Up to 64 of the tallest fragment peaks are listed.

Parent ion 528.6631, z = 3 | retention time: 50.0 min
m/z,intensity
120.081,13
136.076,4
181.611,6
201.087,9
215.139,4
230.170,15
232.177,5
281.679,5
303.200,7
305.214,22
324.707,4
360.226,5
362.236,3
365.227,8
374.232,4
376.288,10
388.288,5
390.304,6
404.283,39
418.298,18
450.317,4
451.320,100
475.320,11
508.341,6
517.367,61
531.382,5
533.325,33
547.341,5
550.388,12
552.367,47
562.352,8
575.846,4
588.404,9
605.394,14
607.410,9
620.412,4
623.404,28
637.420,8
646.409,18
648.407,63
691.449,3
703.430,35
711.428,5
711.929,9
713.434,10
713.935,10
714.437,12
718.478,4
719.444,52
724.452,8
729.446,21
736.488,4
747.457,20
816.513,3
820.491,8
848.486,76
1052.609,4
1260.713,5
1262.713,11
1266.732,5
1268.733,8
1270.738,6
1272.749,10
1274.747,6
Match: [TMTpro]-VIMAELATK[TMTpro]
Match confidence: 0.99
Modified residues: a TMTpro tag on the N-terminus and a TMTpro tag on K9
Elemental formula: C59[13C]14H128N12[15N]4O19S
Theoretical neutral mass: 1582.9613 Da
Bond coverage: 8 of 8
Source protein: Nicotinamide/nicotinic acid mononucleotide adenylyltransferase 1 (NMNAT1, Q9HAN9)
Protein's organism: Homo sapiens
Observed mass: 1582.967 Da
Residues whose order the peaks leave open: none
Annotation: 201.087 internal AE, 303.200 y3-H2O^2+, 305.214 whole tag, 376.288 a1, 404.283 b1, 451.320 y1, 517.367 b2, 552.367 y2, 605.394 y3-H2O, 620.412 a3, 623.404 y3, 648.407 b3, 691.449 a4, 718.478 y4-H2O, 719.444 b4, 736.488 y4, 820.491 a5, 848.486 b5

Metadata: The sample is from Homo sapiens. Recorded for this sample: material: Merkel cell carcinoma cells. Proteins were proteolysed with trypsin. Run on Orbitrap Eclipse, fragmented with HCD.